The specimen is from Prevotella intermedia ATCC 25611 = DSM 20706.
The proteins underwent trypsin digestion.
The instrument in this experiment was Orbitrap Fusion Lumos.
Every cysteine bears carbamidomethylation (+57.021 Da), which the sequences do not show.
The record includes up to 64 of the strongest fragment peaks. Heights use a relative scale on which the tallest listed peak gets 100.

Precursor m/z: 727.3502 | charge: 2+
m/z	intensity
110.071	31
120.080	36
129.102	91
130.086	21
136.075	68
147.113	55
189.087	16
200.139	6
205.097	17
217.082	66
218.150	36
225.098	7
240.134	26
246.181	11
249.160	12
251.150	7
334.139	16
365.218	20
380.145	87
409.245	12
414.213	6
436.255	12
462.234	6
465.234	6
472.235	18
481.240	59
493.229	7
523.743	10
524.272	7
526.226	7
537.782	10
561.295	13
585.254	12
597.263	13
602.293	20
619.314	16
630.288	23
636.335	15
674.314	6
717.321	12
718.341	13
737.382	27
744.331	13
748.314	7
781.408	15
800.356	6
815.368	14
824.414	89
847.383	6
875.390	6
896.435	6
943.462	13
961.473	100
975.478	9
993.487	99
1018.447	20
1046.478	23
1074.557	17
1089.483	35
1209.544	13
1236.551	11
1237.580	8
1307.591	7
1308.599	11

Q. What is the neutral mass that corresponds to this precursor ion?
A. Take the m/z, subtract 1.00728, multiply what remains by 2, and you get 1452.686 Da.

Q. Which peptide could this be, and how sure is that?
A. SEYIHSTGE(me)AFAK
Match confidence: strong
Other contenders: nothing close

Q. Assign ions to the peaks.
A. 110.071 is imm(H), 120.080 is imm(F), 129.102 is y_1-H2O, 130.086 is y_1-NH3, 136.075 is imm(Y), 147.113 is y_1, 189.087 is a_2, 200.139 is y_2-H2O, 217.082 is b_2, 218.150 is y_2, 225.098 is int(HS), 251.150 is int(IH), 365.218 is y_3, 380.145 is b_3, 414.213 is int(YIH), 436.255 is y_4, 465.234 is a_4, 472.235 is y_9-H2O^2, 481.240 is y_9^2, 493.229 is b_4, 537.782 is y_10^2, 602.293 is a_5, 619.314 is y_11^2, 630.288 is b_5, 636.335 is y_6, 717.321 is b_6, 718.341 is precursor-H2O^2, 737.382 is y_7, 800.356 is b_7-H2O, 824.414 is y_8, 875.390 is b_8, 943.462 is y_9-H2O, 961.473 is y_9, 1018.447 is b_9, 1074.557 is y_10, 1089.483 is b_10, 1236.551 is b_11, 1307.591 is b_12, 1308.599 is b_12 iso1

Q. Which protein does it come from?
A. Porin (CTM50_00705, A0A2D3N9R7), residues 257 to 269; the same sequence is also encoded elsewhere (other genes: 13).

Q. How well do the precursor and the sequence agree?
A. Calculation gives m/z 727.3515, hence an error of -1.8 ppm.

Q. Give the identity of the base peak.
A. The ion y_9 gives the peak at m/z 961.473; it corresponds to the last 9 residues (HSTGEAFAK), charge 1+.

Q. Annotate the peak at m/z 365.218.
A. What appears at m/z 365.218 is y_3, namely the last 3 residues (FAK), charge 1+.